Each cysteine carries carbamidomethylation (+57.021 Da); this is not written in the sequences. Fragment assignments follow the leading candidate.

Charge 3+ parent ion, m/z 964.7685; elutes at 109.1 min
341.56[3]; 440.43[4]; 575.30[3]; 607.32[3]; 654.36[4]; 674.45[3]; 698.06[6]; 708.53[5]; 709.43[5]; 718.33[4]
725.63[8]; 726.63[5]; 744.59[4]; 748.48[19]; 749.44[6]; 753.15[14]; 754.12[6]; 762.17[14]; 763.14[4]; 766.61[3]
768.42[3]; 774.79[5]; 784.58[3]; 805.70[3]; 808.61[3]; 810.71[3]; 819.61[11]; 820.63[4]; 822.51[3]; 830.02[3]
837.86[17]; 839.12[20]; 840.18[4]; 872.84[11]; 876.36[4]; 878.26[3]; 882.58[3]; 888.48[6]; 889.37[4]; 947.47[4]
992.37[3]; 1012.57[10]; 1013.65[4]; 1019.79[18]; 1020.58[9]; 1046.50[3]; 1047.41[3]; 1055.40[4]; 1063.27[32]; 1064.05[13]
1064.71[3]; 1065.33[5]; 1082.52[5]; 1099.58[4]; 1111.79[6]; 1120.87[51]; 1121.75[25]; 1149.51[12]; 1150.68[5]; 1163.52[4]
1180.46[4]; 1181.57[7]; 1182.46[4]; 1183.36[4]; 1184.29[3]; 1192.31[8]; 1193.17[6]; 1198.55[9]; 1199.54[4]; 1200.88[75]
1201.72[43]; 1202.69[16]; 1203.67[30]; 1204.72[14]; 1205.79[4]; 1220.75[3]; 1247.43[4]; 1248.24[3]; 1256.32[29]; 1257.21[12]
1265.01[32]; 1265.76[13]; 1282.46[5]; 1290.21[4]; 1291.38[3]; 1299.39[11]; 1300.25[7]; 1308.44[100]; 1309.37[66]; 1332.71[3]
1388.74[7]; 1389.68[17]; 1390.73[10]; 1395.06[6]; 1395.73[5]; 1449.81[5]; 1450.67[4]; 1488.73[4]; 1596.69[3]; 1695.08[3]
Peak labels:
- 748.48: y6
- 1012.57: y8
- 1149.51: y9
- 1220.75: y10
- 698.06: y12 2+
- 762.17: y13 2+
- 819.61: y14 2+
- 1019.79: y18 2+
- 1063.27: y19 2+
- 1120.87: y20 2+
- 1200.88: y21 2+
- 1265.01: y22 2+
- 1308.44: y23 2+
- 1389.68: y24 2+
- 768.42: b6
- 1099.58: b9
- 1198.55: b10
- 753.15: y13-H2O 2+
- 839.12: y15-H2O 2+
- 1180.46: b10-H2O
- 872.84: b16 2+ or y23 3+
- 1299.39: y23-H2O 2+ or y23-NH3 2+
- 749.44: y6 M+1
- 1013.65: y8 M+1
- 1150.68: y9 M+1
- 1199.54: b10 M+1
Assignment: NYSQCDSMLVGDQSSAHTYPYIEVK
Match probability: 0.99
Could also be: n/a
PTMs: only the fixed ones | Calculated mass: 2891.2742 Da | Precursor mass error: +3.3 ppm | Share of listed intensity explained: 47% | Cleavages seen: 16 of 24 | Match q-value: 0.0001 | From protein: Fe-S cluster assembly protein SufB (B9G79_17385, A0A1Z3NCK5) | Taxon: Bdellovibrio bacteriovorus | Neutral mass: 2891.284 Da

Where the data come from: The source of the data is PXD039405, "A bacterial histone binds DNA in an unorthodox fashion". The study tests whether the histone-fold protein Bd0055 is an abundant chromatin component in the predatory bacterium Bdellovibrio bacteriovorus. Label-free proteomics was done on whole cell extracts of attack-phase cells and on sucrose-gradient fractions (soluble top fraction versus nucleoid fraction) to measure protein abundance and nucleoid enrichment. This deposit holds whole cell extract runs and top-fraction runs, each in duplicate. Protease for the digest: trypsin. Ion dissociation was performed by CID. Fragment masses are of low resolution, good to about 0.5 m/z.